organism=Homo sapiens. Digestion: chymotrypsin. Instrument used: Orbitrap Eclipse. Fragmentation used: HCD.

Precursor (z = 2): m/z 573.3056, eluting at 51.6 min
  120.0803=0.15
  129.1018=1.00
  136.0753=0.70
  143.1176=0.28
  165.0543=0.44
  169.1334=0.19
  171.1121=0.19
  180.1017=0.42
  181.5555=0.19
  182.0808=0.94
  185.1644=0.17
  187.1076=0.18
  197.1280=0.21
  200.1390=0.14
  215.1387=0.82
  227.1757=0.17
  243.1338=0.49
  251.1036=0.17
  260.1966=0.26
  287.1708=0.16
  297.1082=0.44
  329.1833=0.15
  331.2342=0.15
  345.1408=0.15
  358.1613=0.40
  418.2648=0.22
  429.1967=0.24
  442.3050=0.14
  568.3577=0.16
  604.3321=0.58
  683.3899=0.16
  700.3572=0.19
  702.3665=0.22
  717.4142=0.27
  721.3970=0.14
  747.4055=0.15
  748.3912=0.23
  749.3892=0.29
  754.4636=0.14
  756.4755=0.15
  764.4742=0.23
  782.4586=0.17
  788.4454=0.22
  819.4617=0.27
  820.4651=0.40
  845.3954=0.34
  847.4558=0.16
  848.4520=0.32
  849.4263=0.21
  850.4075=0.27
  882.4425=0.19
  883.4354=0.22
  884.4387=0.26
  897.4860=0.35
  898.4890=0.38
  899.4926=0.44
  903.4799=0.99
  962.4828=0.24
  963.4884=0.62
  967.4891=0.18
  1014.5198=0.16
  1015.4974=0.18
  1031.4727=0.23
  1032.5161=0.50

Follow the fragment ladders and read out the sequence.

From precursor m/z 573.3056 and charge 2+, the neutral mass comes to 1144.597 Da.

Stepping through the y ions from the C-terminus, beginning from water plus a proton (19.018):
y2 260.1966: +241.1788 = possibly K + L/I
y3 331.2342: +71.0376 = A
y4 418.2648: +87.0306 = S
y 604.3321: +186.0673 = possibly W, or A + D, or E + G
y 717.4142: +113.0821 = L/I
y 788.4454: +71.0312 = A
y 903.4799: +115.0345 = D
y 1032.5161: +129.0362 = E
Taking the last y ion from MH+ leaves 113.09 = L/I

b ions in order from the N-terminus, measured from a proton (1.007):
b2 243.1338: +242.1265 = possibly E + L/I, or K + N
b3 358.1613: +115.0275 = D
b4 429.1967: +71.0354 = A
b 1014.5198: +585.3231 = an unresolved gap
Gap between the last b ion and the whole peptide (MH+, less water): 113.07 = L/I

b 1014.5198 plus y 260.1966 differs from the neutral mass plus two protons by 128.11 = K

The steps fix LEDAL[gap 186.0673]SAKL, where a mass stands for residues that they leave open. Any L could be I.

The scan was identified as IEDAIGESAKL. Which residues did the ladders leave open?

GE accounts for the 186.0673 gap (calc. 186.064).
Whole peptide: calculated 1144.598 Da, measured 1144.597.

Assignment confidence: very high
What each peak is: 215.14 = a2 | 243.13 = b2 | 260.20 = y2 | 287.17 = SAK internal | 331.23 = y3 | 345.14 = GESA internal | 358.16 = b3 | 418.26 = y4 | 429.20 = b4 | 604.33 = y6 | 717.41 = y7 | 788.45 = y8 | 903.48 = y9 | 1014.52 = b10 | 1015.50 = y10-NH3 | 1032.52 = y10